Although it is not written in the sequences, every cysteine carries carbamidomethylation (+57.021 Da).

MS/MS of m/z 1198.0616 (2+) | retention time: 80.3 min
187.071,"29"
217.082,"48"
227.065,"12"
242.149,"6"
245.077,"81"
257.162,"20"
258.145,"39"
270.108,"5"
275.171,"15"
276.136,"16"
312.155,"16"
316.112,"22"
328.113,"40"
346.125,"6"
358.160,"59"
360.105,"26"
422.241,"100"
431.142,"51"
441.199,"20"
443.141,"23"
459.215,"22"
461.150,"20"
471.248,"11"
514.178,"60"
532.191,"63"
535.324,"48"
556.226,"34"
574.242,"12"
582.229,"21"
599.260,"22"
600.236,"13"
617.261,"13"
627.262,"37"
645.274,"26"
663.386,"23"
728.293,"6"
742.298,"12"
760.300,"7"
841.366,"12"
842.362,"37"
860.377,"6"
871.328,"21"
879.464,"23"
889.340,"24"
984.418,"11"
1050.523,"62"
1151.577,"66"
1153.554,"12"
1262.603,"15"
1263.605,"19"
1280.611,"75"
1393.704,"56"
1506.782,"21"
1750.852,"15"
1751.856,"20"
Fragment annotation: y3 422.241; internal-DE 245.077; y11 1280.611; y10 1151.577; b5 532.191; y9 1050.523; b5-H2O 514.178; internal-IDE 358.160; y12 1393.704; b4 431.142; y4 535.324; internal-DT 217.082; internal-EDT-H2O 328.113; y2-NH3 258.145; b6-H2O 627.262; b2 187.071; internal-DED 360.105; b6 645.274; b8 889.340; y5 663.386; y7 879.464; b3 316.112; y13 1506.782; b8-H2O 871.328; y2-H2O 257.162; y15 iso1 1751.856; internal-DEDT 461.150; y11-NH3 1263.605; internal-FQ 276.136; y15 1750.852; y2 275.171; y11-H2O 1262.603; y20-H2O(2+) 1153.554; b7-H2O 742.298; internal-DE-H2O 227.065; internal-IDEL 471.248; b9-H2O 984.418; b7 760.300; internal-EDT 346.125; internal-QI 242.149
Best candidate: ADEDTIDELIETGNSEQIFQK
Conf.: near certain
Molecular formula: C101H159N25O42
Calculated monoisotopic mass: 2394.1074 Da
Precursor error: +0.5 ppm
Share of listed intensity explained: 83%
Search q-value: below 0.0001

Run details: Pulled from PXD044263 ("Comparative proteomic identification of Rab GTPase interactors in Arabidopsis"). The sample analysed here came from Arabidopsis thaliana. Proteins were cut into peptides with trypsin. The instrument was Q Exactive.